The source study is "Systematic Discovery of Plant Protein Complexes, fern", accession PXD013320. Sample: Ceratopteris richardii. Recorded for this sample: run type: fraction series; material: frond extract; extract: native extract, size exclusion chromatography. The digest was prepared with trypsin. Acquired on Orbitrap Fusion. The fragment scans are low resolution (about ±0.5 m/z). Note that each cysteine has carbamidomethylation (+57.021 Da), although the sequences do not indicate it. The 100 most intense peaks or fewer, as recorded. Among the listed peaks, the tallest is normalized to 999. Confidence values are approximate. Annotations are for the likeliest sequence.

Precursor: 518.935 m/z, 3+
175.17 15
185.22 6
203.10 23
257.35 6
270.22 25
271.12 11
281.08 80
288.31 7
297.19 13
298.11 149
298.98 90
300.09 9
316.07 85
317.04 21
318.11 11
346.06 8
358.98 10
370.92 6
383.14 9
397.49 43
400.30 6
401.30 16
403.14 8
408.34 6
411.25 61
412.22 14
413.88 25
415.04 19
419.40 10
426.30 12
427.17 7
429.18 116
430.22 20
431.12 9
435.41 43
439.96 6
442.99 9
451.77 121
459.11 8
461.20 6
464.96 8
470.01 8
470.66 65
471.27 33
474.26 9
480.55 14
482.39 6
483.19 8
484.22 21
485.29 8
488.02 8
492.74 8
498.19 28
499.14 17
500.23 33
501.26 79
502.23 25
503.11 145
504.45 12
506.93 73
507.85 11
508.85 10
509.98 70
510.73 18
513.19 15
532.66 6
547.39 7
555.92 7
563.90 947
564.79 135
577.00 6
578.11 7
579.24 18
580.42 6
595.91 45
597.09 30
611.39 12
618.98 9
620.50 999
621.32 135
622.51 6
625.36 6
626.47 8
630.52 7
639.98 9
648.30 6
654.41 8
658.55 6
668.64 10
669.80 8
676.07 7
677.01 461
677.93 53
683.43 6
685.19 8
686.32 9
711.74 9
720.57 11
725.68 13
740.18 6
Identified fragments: 435.41 y6^2+; 470.66 y7^2+; 563.90 y9^2+; 620.50 y10^2+; 677.01 y11^2+; 451.77 y11^3+; 203.10 b2; 316.07 b3; 429.18 b4; 270.22 y2-H2O; 298.11 b3-H2O; 411.25 b4-H2O; 498.19 b5-H2O; 412.22 b4-H2O isotope; 430.22 b4 isotope
Possible identities:
1. DSLISVAEEHWLR (confidence 99%)
PTMs: none
Chemical formula: C69H107N19O22
Monoisotopic mass: 1553.7838 Da
Cleavages seen: 5 of 12
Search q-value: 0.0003
Protein: S1 motif domain-containing protein (KP509_32G044800, A0A8T2QUX6)
Precursor neutral mass: 1553.783 Da